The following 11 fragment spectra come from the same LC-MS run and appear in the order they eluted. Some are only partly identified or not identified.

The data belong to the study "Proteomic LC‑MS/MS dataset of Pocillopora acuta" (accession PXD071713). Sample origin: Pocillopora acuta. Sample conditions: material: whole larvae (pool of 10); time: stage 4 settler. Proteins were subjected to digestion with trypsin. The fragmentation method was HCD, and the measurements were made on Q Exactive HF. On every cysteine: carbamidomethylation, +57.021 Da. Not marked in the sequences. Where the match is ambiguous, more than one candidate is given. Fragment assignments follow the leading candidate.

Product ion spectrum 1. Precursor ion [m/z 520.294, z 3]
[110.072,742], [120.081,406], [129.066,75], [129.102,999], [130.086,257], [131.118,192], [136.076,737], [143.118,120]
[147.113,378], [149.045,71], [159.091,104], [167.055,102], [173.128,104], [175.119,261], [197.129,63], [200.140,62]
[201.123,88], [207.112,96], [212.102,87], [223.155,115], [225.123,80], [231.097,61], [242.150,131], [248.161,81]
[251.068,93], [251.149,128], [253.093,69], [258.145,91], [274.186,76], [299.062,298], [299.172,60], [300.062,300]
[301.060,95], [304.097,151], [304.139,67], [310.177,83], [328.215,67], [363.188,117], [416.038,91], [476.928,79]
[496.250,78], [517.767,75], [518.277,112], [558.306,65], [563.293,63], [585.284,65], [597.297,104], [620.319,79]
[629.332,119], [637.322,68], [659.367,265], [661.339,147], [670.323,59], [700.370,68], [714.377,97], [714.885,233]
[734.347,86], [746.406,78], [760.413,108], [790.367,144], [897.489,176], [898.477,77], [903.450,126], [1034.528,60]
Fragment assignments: 147.113 -> y1 | 363.188 -> y3 | 661.339 -> y6 | 760.413 -> y7 | 897.489 -> y8 | 1034.528 -> y9 | 517.767 -> y9²⁺ | 659.367 -> y12²⁺ | 242.150 -> b2 | 299.172 -> b3 | 129.102 -> y1-H2O | 130.086 -> y1-NH3 | 258.145 -> y2-H2O | 714.885 -> y13-NH3²⁺ | 225.123 -> b2-NH3 | 110.072 -> imm. H
Peptide candidates:
  LQGILHHVNALSEK (99%)
Calculated monoisotopic mass: 1557.8627 Da | Cleavages seen: 8 of 13

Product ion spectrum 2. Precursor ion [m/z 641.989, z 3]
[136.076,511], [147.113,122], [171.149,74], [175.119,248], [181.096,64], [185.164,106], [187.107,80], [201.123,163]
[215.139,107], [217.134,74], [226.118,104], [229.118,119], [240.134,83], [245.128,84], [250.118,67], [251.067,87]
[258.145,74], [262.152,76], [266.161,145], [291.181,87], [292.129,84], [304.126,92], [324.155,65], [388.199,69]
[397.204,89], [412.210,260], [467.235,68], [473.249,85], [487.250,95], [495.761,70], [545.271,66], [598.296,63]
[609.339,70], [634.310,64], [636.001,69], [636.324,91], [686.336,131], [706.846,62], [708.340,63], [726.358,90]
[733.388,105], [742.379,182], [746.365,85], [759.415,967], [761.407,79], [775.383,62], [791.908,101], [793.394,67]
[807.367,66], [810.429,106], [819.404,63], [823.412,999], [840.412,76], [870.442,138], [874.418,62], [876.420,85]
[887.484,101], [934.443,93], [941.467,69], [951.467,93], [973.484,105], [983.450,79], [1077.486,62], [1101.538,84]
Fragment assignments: 175.119 -> y1 | 598.296 -> y4 | 726.358 -> y5 | 823.412 -> y6 | 412.210 -> y6²⁺ | 951.467 -> y7 | 266.161 -> b2 | 609.339 -> b5 | 810.429 -> b7 | 973.484 -> b8 | 487.250 -> b8²⁺ | 1101.538 -> b9 | 759.415 -> y6-CH4SO | 934.443 -> y7-NH3 | 793.394 -> b7-NH3 | 397.204 -> b7-NH3²⁺ | 636.324 -> prec-NH3³⁺ | 545.271 -> int(PFVSN) | 136.076 -> imm. Y
Peptide candidates:
  HKPFVSNYQPQM[Oxidation]YIR (99%)
Calculated monoisotopic mass: 1922.9461 Da | Cleavages seen: 8 of 14

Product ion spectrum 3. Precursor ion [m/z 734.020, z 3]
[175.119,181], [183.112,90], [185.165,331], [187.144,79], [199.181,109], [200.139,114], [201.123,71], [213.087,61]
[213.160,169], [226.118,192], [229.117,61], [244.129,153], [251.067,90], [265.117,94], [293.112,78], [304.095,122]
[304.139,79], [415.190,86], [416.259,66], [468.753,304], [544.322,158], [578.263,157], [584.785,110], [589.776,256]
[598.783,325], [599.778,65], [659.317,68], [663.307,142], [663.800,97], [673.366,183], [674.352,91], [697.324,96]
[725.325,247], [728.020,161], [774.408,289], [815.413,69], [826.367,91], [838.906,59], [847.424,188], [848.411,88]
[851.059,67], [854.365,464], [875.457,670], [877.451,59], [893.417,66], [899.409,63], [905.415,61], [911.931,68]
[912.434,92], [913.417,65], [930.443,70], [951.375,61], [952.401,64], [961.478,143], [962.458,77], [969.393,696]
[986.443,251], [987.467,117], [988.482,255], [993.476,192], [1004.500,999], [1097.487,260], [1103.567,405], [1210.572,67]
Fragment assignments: 175.119 -> y1 | 416.259 -> y3 | 544.322 -> y4 | 673.366 -> y5 | 774.408 -> y6 | 875.457 -> y7 | 1004.500 -> y8 | 1103.567 -> y9 | 415.190 -> b3 | 578.263 -> b4 | 725.325 -> b5 | 854.365 -> b6 | 969.393 -> b7 | 1097.487 -> b8 | 598.783 -> b9²⁺ | 663.307 -> b10²⁺ | 987.467 -> y8-NH3 | 951.375 -> b7-H2O | 589.776 -> b9-H2O²⁺ | 826.367 -> a6 | 728.020 -> prec-H2O³⁺ | 201.123 -> int(VE-CO) | 229.117 -> int(VE) | 244.129 -> int(DK) | 265.117 -> int(EY-CO) | 293.112 -> int(EY)
Peptide candidates:
  REEYFEDKVETTEQQIR (99%)
Calculated monoisotopic mass: 2199.0444 Da | Cleavages seen: 13 of 16

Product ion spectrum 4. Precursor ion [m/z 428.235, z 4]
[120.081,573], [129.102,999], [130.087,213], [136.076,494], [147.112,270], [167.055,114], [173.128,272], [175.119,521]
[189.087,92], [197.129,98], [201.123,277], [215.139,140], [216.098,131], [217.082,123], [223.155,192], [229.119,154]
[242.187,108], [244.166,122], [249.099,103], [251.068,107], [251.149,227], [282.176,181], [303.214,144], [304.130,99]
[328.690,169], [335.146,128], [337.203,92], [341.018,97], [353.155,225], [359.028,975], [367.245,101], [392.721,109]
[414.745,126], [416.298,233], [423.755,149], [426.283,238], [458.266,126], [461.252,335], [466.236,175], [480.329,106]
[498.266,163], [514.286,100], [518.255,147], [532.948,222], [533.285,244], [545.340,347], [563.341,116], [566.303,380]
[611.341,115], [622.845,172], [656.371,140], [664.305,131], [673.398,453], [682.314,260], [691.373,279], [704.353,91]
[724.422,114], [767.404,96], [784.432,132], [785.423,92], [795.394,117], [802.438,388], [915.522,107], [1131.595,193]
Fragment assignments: 175.119 -> y1 | 303.214 -> y2 | 416.298 -> y3 | 545.340 -> y4 | 673.398 -> y5 | 337.203 -> y5²⁺ | 802.438 -> y6 | 915.522 -> y7 | 458.266 -> y7²⁺ | 1131.595 -> y9 | 566.303 -> y9²⁺ | 622.845 -> y10²⁺ | 691.373 -> y11²⁺ | 461.252 -> y11³⁺ | 532.948 -> y13³⁺ | 201.123 -> b2 | 466.236 -> b4 | 795.394 -> b7 | 704.353 -> b12²⁺ | 656.371 -> y5-NH3 | 328.690 -> y5-NH3²⁺ | 784.432 -> y6-H2O | 392.721 -> y6-H2O²⁺ | 173.128 -> a2 | 767.404 -> a7 | 189.087 -> int(SE-CO) | 216.098 -> int(SQ) | 217.082 -> int(SE) | 223.155 -> int(HI-CO) | 242.187 -> int(LK) | 251.149 -> int(HI) | 335.146 -> int(SQH-H2O) | 353.155 -> int(SQH) | 533.285 -> y13³⁺+i
Peptide candidates:
  LSQHISEIEQELKR (99%)
Calculated monoisotopic mass: 1708.9108 Da | Cleavages seen: 12 of 13

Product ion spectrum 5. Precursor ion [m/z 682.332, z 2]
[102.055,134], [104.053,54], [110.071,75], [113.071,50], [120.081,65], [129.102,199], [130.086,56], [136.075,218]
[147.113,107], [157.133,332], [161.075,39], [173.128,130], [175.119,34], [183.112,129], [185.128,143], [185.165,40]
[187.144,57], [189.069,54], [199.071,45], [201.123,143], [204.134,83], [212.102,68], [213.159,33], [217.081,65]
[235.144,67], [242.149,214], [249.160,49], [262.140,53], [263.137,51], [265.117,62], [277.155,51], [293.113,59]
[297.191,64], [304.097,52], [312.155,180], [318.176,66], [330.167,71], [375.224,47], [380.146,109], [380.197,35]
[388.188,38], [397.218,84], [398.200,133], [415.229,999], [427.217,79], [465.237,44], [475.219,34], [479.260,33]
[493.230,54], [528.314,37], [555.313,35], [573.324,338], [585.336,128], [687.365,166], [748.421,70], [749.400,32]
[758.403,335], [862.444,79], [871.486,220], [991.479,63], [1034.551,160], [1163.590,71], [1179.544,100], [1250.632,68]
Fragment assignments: 147.113 -> y1 | 204.134 -> y2 | 318.176 -> y3 | 415.229 -> y4 | 528.314 -> y5 | 585.336 -> y6 | 862.444 -> y8 | 991.479 -> y9 | 1179.544 -> y11 | 185.128 -> b2 | 242.149 -> b3 | 129.102 -> y1-H2O | 130.086 -> y1-NH3 | 397.218 -> y4-H2O | 398.200 -> y4-NH3 | 157.133 -> a2 | 161.075 -> int(GM-CO) | 189.069 -> int(GM) | 212.102 -> int(PN) | 102.055 -> imm. E | 104.053 -> imm. M | 136.075 -> imm. Y
Peptide candidates:
  ALGMENYGIPNGK (90%)
Calculated monoisotopic mass: 1362.6602 Da | Cleavages seen: 10 of 12
Likely interfering peptide: LSEYLANPTLDK [z=2] - 201.123 -> b2 | 262.140 -> y2 | 330.167 -> b3 | 375.224 -> y3 | 493.230 -> b4 | 573.324 -> y5 | 687.365 -> y6 | 758.403 -> y7 | 871.486 -> y8 | 1034.551 -> y9 | 1163.590 -> y10 | 1250.632 -> y11

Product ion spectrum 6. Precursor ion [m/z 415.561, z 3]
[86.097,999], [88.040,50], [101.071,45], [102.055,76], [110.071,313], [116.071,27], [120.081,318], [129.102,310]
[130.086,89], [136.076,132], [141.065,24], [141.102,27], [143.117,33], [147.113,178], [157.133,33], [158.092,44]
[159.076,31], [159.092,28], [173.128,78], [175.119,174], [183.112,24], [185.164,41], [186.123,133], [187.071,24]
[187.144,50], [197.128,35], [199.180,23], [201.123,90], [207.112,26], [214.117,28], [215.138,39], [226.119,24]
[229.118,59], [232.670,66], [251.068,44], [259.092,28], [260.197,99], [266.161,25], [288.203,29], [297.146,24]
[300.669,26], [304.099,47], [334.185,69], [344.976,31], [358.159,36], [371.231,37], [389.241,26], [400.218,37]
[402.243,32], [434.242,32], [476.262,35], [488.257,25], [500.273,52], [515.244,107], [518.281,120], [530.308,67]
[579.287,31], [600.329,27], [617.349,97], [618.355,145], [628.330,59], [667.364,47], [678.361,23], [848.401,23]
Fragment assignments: 147.113 -> y1 | 518.281 -> y4 | 617.349 -> y5 | 129.102 -> b2²⁺ | 186.123 -> b3²⁺ | 500.273 -> b4 | 628.330 -> b5 | 476.262 -> b8²⁺ | 130.086 -> y1-NH3 | 101.071 -> imm. Q | 102.055 -> imm. E | 110.071 -> imm. H | 120.081 -> imm. F
Peptide candidates:
  KKNEQVSHFK (80%)

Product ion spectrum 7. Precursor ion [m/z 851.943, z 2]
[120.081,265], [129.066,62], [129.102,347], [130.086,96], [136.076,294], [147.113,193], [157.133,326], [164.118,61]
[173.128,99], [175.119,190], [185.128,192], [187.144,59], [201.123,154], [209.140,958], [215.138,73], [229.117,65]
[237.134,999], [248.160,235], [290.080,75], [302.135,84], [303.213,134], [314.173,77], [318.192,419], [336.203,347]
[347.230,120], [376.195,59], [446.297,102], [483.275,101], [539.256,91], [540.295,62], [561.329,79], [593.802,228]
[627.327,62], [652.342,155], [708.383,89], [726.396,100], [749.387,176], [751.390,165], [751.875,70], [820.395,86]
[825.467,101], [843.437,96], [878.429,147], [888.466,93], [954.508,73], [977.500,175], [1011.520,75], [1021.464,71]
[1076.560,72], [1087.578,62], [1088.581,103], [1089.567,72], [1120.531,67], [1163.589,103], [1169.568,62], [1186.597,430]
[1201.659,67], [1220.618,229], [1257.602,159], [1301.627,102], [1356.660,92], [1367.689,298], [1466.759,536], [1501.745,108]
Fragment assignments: 147.113 -> y1 | 248.160 -> y2 | 347.230 -> y3 | 446.297 -> y4 | 561.329 -> y5 | 749.387 -> y7 | 878.429 -> y8 | 977.500 -> y9 | 1076.560 -> y10 | 1163.589 -> y11 | 1220.618 -> y12 | 1367.689 -> y13 | 1466.759 -> y14 | 237.134 -> b2 | 336.203 -> b3 | 483.275 -> b4 | 540.295 -> b5 | 627.327 -> b6 | 726.396 -> b7 | 825.467 -> b8 | 954.508 -> b9 | 1011.520 -> b10 | 1257.602 -> b12 | 1356.660 -> b13 | 129.102 -> y1-H2O | 130.086 -> y1-NH3 | 318.192 -> b3-H2O | 708.383 -> b7-H2O | 209.140 -> a2 | 843.437 -> prec-NH3²⁺ | 173.128 -> int(VT-CO) | 201.123 -> int(VT) | 229.117 -> int(VE) | 314.173 -> int(DVV) | 120.081 -> imm. F
Peptide candidates:
  HVVFGSVVEGMDVVTK (99%)
Calculated monoisotopic mass: 1701.8760 Da | Cleavages seen: 14 of 15

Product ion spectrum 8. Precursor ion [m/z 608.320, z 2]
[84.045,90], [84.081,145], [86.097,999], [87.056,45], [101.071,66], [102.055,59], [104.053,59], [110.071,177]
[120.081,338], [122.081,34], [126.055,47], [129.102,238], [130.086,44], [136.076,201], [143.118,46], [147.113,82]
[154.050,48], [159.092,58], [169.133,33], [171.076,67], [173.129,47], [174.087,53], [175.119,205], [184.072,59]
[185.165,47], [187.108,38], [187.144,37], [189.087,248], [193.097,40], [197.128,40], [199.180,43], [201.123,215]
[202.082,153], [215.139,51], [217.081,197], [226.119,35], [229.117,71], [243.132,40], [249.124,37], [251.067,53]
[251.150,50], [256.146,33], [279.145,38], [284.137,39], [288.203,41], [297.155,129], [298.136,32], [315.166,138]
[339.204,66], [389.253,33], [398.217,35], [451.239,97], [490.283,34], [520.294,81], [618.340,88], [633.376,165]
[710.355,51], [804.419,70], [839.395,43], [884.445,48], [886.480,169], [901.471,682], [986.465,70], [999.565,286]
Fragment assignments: 175.119 -> y1 | 288.203 -> y2 | 490.283 -> y4 | 618.340 -> y5 | 804.419 -> y6 | 901.471 -> y7 | 451.239 -> y7²⁺ | 202.082 -> b2 | 315.166 -> b3 | 884.445 -> y7-NH3 | 184.072 -> b2-H2O | 297.155 -> b3-H2O | 87.056 -> a1 | 174.087 -> a2 | 173.129 -> int(SI-CO) | 201.123 -> int(SI) | 256.146 -> int(PW-CO) | 284.137 -> int(PW) | 84.045 -> imm. Q-NH3 | 86.097 -> imm. L/I | 101.071 -> imm. Q | 104.053 -> imm. M | 159.092 -> imm. W
Peptide candidates:
  NSIPWQAMLR (99%)
Calculated monoisotopic mass: 1214.6230 Da | Cleavages seen: 7 of 9

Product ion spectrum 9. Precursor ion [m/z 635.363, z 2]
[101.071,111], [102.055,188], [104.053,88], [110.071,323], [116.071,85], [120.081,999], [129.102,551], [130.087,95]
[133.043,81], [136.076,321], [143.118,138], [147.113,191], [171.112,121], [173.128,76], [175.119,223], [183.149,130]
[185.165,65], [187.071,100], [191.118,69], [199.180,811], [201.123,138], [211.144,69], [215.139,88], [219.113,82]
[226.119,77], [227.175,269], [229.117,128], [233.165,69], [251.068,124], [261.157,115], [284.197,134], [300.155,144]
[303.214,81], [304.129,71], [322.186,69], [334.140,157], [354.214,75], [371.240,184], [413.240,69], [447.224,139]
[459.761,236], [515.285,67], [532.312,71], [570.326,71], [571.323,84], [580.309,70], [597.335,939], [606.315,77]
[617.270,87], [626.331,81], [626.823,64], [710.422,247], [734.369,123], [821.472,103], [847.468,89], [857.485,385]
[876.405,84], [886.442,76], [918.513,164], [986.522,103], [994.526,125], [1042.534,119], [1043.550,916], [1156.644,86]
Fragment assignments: 175.119 -> y1 | 371.240 -> y3 | 597.335 -> y5 | 710.422 -> y6 | 857.485 -> y7 | 986.522 -> y8 | 1043.550 -> y9 | 1156.644 -> y10 | 227.175 -> b2 | 284.197 -> b3 | 413.240 -> b4 | 354.214 -> y3-NH3 | 580.309 -> y5-NH3 | 199.180 -> a2 | 143.118 -> int(LG-CO) | 171.112 -> int(LG) | 183.149 -> int(LP-CO) | 187.071 -> int(GE) | 211.144 -> int(LP) | 233.165 -> int(FL-CO) | 261.157 -> int(FL) | 300.155 -> int(LGE) | 334.140 -> int(GEF) | 447.224 -> int(LGEF) | 102.055 -> imm. E | 120.081 -> imm. F
Peptide candidates:
  LLGEFLPEPVR (99%)
Calculated monoisotopic mass: 1268.7129 Da | Cleavages seen: 8 of 10

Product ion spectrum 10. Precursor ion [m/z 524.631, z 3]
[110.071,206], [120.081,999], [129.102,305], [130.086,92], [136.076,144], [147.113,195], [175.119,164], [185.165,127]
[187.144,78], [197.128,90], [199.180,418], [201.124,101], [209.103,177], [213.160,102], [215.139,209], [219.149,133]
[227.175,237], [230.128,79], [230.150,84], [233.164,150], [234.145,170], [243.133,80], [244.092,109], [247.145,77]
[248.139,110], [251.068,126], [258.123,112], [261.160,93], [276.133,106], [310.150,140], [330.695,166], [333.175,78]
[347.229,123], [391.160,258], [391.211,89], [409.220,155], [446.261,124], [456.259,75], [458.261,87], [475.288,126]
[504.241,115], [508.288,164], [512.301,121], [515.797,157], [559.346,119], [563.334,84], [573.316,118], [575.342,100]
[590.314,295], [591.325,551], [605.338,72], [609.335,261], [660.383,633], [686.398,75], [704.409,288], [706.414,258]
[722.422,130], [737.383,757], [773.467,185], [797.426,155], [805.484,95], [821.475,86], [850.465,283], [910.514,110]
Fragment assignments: 147.113 -> y1 | 234.145 -> y2 | 347.229 -> y3 | 475.288 -> y4 | 590.314 -> y5 | 737.383 -> y6 | 850.465 -> y7 | 209.103 -> b2 | 310.150 -> b3 | 409.220 -> b4 | 508.288 -> b5 | 609.335 -> b6 | 722.422 -> b7 | 129.102 -> y1-H2O | 130.086 -> y1-NH3 | 458.261 -> y4-NH3 | 391.211 -> b4-H2O | 591.325 -> b6-H2O | 704.409 -> b7-H2O | 187.144 -> int(TI-CO) | 197.128 -> int(TI-H2O) | 199.180 -> int(II-CO) | 201.124 -> int(TV) | 215.139 -> int(TI) | 227.175 -> int(II) | 233.164 -> int(IF-CO) | 244.092 -> int(DQ) | 261.160 -> int(IF) | 391.160 -> int(FDQ) | 504.241 -> int(IFDQ) | 110.071 -> imm. H | 120.081 -> imm. F
Peptide candidates:
  AHTVVTIIFDQISK (99%)
Calculated monoisotopic mass: 1570.8719 Da | Cleavages seen: 12 of 13

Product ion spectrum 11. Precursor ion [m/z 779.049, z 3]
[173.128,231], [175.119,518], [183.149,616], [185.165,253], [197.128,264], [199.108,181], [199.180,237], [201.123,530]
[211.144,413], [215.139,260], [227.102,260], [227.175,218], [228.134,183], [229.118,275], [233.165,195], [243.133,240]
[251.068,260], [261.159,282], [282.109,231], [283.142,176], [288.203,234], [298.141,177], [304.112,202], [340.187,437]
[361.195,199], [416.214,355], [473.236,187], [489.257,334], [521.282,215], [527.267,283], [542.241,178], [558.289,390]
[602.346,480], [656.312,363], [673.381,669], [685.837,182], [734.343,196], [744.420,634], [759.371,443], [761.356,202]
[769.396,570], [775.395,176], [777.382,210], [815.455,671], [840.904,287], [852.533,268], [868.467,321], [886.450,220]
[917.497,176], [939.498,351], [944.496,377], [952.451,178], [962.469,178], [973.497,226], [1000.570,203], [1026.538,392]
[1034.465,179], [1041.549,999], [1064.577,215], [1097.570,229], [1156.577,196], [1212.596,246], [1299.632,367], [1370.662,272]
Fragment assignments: 175.119 -> y1 | 527.267 -> y4 | 656.312 -> y5 | 769.396 -> y6 | 868.467 -> y7 | 939.498 -> y8 | 1026.538 -> y9 | 1097.570 -> y10 | 1212.596 -> y11 | 1299.632 -> y12 | 1370.662 -> y13 | 685.837 -> y13²⁺ | 759.371 -> y14²⁺ | 840.904 -> y15²⁺ | 542.241 -> b5 | 282.109 -> b3-H2O | 340.187 -> int(PIE)
Peptide candidates:
  DSPIEIYFASDASAVIEHTNR (90%)
Calculated monoisotopic mass: 2334.1128 Da | Cleavages seen: 14 of 20